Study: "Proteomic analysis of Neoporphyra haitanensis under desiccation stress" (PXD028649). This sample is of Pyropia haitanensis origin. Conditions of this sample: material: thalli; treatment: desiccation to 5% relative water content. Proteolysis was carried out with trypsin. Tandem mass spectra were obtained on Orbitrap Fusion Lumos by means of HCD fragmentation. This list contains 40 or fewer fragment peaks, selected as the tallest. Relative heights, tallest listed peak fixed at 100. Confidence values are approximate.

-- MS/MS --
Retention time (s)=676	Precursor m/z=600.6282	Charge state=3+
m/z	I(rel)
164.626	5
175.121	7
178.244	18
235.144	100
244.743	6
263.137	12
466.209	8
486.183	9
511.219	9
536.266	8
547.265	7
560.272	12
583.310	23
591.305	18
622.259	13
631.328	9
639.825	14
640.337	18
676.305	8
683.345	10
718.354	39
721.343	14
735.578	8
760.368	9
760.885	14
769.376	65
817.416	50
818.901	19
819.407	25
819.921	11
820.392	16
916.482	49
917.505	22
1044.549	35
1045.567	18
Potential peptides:
* YVGDSPHQVVSASNSPR 99%
Mods: none | Molecular formula: C76H118N24O27 | Theoretical neutral mass: 1798.8598 Da | Error: +1.6 ppm | Matched intensity: 69% | Backbone bonds with an ion: 13 of 16 | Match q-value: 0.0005 | Source protein: Uncharacterized protein (I4F81_002549, A0ACC3BQ43) | Location: 163-179 | Neutral mass: 1798.863 Da | Residues whose order the peaks leave open: G3-D4, S13-N14, S15-P16
Labelled peaks: 175.121 -> y1+ | 235.144 -> a2+ | 263.137 -> b2+ | 560.272 -> y5+ | 591.305 -> y11++ | 631.328 -> y6+ | 639.825 -> y12++ | 683.345 -> y13++ | 718.354 -> y7+ | 721.343 -> b14++ | 760.368 -> y15-H2O++ | 769.376 -> y15++ | 817.416 -> y8+ | 818.901 -> y16++ | 819.407 -> y16++ isotope | 916.482 -> y9+ | 1044.549 -> y10+